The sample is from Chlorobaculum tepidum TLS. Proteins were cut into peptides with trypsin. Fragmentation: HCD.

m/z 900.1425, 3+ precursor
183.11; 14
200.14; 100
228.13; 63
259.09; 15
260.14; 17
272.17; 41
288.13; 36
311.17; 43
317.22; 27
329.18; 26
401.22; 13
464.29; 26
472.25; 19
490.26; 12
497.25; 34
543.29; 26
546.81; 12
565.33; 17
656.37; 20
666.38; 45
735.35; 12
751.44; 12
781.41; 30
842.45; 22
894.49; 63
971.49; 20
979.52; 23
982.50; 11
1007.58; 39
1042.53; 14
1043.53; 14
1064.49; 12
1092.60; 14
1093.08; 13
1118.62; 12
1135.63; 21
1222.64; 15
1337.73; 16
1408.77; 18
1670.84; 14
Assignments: y3+ at 317.22 | y4+ at 464.29 | y5+ at 565.33 | y6+ at 666.38 | y7+ at 781.41 | y8+ at 894.49 | y9+ at 1007.58 | y10+ at 1135.63 | y12+ at 1337.73 | y13+ at 1408.77 | b2+ at 228.13 | b3+ at 329.18 | b3-H2O+ at 311.17 | b4-H2O+ at 497.25 | a2+ at 200.14 | internal-TW-CO at 260.14 | internal-TW at 288.13 | internal-ITW at 401.22
Potential peptides:
* NITWIGNTKDFATTQILDTTFGIK (confidence 0.99)
PTMs: none
Formula: C123H192N30O38
Theoretical neutral mass: 2697.4014 Da
Explained intensity: 63%
Cleavages seen: 12 of 23
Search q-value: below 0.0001
Measured neutral mass: 2697.406 Da